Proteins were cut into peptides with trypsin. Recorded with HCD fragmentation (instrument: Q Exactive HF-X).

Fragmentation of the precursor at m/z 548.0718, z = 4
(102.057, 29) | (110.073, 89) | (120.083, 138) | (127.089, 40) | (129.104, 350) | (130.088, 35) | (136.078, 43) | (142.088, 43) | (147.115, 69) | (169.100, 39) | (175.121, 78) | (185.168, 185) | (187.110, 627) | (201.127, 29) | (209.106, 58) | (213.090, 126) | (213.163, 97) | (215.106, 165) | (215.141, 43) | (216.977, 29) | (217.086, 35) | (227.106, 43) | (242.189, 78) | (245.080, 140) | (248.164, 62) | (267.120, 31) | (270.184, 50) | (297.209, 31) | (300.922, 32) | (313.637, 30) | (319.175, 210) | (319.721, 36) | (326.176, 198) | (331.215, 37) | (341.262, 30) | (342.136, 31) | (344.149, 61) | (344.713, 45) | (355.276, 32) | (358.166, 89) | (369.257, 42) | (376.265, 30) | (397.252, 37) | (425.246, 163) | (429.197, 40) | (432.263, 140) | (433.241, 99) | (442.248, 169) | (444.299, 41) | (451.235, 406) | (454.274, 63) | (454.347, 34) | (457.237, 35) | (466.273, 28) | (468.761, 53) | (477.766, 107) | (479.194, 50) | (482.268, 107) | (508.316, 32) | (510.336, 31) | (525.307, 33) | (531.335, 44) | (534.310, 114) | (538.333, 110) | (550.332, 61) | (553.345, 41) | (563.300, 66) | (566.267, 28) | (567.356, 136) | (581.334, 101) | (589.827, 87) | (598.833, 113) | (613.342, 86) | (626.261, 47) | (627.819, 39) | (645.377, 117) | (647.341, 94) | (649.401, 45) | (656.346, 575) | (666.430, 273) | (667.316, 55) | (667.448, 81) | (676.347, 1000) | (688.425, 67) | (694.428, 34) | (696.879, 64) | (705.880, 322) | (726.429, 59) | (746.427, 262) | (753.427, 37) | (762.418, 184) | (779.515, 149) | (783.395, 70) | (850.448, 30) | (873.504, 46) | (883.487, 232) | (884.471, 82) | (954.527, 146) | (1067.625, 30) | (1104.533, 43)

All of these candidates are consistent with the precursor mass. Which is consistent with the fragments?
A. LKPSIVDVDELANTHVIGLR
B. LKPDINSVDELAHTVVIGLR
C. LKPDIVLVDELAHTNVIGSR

C fits best.

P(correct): 99%
Annotation:
656.35: y12^2
451.24: internal ELAH
705.88: y13^2
666.43: b6
746.43: y7
883.49: y8
319.18: y3
326.18: internal PDI
762.42: y14^2
442.25: y8^2
425.25: internal PDIV
779.52: b7
954.53: y9
432.26: y4
567.36: b5
645.38: y6
534.31: y10^2
598.83: y11^2
538.33: internal PDIVL
477.77: y9^2
433.24: y8-H2O^2
647.34: y12-H2O^2
358.17: internal DEL
110.07: H immonium
589.83: y11-H2O^2
175.12: y1
242.19: b2
696.88: y13-H2O^2
454.27: b4
344.15: internal VDE
550.33: b5-NH3
468.76: y9-H2O^2
270.18: internal VIG
649.40: b6-NH3
531.34: y5
753.43: y14-H2O^2
457.24: internal LVDE
525.31: y10-H2O^2
102.06: E immonium